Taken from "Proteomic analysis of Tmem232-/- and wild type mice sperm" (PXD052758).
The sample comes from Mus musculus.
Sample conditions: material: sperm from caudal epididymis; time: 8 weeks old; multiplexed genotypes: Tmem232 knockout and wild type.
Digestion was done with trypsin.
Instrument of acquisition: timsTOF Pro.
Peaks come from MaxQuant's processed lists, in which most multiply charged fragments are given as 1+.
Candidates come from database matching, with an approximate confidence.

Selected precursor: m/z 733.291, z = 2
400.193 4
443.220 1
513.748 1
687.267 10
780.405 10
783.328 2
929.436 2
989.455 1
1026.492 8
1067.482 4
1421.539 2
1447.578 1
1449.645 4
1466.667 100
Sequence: SDYMFQC[+57.0215]GADGSK
Est. probability: 60%
Neutral mass: 1464.567 Da
Fragment ions: nothing assigned